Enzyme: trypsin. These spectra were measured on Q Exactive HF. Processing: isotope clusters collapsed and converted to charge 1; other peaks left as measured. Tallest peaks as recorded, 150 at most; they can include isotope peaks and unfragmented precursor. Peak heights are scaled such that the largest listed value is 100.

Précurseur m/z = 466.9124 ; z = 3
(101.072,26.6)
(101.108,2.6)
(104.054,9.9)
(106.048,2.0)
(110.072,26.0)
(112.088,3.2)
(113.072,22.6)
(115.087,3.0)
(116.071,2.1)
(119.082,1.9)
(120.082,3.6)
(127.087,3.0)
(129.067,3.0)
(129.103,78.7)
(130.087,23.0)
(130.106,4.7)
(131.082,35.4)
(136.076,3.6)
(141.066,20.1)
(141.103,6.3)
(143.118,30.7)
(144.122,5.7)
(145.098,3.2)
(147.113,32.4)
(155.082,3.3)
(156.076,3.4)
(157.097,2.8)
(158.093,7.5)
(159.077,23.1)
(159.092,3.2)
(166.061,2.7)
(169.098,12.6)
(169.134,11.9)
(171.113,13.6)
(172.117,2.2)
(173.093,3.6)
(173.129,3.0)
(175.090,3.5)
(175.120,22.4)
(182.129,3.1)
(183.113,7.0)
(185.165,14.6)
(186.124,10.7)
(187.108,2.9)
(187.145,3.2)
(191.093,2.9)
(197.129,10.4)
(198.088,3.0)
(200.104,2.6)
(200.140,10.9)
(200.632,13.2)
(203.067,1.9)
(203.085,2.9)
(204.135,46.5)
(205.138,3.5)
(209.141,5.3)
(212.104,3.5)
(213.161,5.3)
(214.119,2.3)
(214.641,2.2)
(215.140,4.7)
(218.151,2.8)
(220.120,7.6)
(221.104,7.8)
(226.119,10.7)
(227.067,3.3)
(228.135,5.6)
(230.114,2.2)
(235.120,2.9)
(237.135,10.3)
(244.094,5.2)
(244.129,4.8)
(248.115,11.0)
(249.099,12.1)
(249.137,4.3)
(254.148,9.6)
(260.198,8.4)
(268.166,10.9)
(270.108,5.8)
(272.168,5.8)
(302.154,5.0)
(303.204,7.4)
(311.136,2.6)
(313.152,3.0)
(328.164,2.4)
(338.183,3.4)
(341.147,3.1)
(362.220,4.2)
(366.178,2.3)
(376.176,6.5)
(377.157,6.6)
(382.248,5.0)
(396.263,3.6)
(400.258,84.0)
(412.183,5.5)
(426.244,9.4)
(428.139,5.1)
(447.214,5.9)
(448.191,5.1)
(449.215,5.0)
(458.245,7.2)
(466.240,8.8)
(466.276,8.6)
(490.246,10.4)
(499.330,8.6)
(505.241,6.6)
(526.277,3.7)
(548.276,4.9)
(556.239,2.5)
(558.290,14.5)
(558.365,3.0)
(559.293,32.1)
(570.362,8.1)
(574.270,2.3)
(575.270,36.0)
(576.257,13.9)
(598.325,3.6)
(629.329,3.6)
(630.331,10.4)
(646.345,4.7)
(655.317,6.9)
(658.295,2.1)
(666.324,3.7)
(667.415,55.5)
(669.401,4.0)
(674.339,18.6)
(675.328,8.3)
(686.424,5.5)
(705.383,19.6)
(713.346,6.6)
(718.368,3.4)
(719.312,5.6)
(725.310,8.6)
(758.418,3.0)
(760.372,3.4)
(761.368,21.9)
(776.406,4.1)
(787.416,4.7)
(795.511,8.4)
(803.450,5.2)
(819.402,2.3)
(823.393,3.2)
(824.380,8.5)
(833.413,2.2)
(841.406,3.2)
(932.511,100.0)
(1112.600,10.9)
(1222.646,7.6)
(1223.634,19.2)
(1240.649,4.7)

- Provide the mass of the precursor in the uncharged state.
  1397.715 Da, which is the difference m/z − 1.00728 multiplied by 3.

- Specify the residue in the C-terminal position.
  Lysine (K)

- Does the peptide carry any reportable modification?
  No, nothing to report.

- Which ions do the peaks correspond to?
  y1 (147.11) | y2 (204.14) | y3 (303.20) | y4 (400.26) | y4^2+ (200.63) | y5 (499.33) | y6 (570.36) | y7 (667.42) | y8 (795.51) | y11 (1112.60) | y12 (1240.65) | b2 (159.08) | y1-H2O (129.10) | y1-NH3 (130.09) | y2-H2O (186.12) | y2-NH3 (187.11) | y4-H2O (382.25) | y12-H2O (1222.65) | y12-NH3 (1223.63) | b2-H2O (141.07) | b3-NH3 (270.11) | a2 (131.08) | internal-PVG (254.15) | internal-PAV (268.17) | internal-KPAV (396.26) | immonium Q (101.07) | immonium K (101.11) | y1-H2O isotope (130.11) | y2 isotope (205.14)

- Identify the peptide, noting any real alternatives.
  1. GTQDSDKPAVPVGK - 0.99